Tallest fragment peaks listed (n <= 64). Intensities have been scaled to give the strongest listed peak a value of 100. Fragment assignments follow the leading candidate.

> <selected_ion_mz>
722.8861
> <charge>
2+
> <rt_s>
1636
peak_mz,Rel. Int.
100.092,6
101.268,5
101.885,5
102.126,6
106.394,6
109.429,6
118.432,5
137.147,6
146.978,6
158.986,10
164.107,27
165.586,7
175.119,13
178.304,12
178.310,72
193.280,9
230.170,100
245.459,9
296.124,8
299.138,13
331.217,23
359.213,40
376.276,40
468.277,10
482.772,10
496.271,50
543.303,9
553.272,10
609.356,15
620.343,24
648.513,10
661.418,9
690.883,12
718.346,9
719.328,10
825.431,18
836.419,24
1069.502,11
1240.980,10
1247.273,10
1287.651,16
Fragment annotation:
- 376.28: y1 +K(tmt)
- 620.34: y3 +ED
- 836.42: y5 +TD
- 359.21: b1 +(tmt)-E
- 496.27: b2 +H
- 609.36: b3 +L
- 825.43: b5 +TD
- 1069.50: b7 +ED
- 718.35: y4-NH3
- 331.22: a1
- 468.28: a2
- 230.17: cleaved tag
Rank 1: (tmt)-EHLTDEDK(tmt) [95%]
Modified residues: a TMT 6/10/11-plex tag on the N-terminus and a TMT 6/10/11-plex tag on K8 | Precursor mass error: -2.4 ppm | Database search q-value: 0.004 | Taxon: Mus musculus

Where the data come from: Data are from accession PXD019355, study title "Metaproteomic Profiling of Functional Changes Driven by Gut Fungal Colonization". The sample was obtained from Mus musculus. Digestion enzyme: trypsin. Mass spectrometer: Orbitrap Fusion Lumos. Fragmentation method: HCD.